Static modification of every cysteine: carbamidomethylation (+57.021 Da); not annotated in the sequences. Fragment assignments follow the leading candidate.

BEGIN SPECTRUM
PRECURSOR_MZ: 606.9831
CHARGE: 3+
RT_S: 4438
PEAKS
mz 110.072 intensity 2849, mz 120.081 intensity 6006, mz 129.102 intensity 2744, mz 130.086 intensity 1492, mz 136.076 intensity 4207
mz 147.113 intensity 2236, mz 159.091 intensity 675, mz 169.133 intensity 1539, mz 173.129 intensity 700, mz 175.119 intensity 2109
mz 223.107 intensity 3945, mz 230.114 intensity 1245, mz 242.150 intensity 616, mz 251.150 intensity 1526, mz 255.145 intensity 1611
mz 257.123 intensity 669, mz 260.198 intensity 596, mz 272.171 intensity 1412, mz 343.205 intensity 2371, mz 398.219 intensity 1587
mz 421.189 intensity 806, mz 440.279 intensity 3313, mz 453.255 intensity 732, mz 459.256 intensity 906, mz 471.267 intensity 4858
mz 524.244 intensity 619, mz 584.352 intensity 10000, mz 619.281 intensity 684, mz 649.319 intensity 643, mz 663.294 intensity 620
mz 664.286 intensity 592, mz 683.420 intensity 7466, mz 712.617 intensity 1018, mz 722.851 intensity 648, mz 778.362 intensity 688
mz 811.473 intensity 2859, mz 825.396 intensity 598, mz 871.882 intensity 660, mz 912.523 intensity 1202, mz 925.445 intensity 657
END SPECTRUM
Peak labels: 120.081 Imm-F, 175.119 y1, 230.114 int TQ, 242.150 int IQ, 255.145 y2-NH3, 272.171 y2, 343.205 y3, 421.189 int CFL, 453.255 y4-H2O, 471.267 y4, 584.352 y5, 663.294 b5, 683.420 y6, 811.473 y7, 912.523 y8
Sequences that fit:
1. LNQCFLMTQVIQAPR, 0.99
PTMs: only the fixed ones
Molecular formula: C79H131N23O22S2
Monoisotopic mass: 1817.9280 Da
Precursor mass error: -0.3 ppm
Intensity explained: 55%
Species: Apis mellifera
Residues the ladder does not order: L1-F5, L6-M7

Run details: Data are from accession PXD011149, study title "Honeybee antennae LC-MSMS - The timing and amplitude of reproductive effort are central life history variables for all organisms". Sample organism: Apis mellifera. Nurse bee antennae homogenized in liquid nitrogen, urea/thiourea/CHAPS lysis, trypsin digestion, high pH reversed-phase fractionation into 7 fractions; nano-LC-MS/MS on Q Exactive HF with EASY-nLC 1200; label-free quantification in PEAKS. Enzyme: trypsin.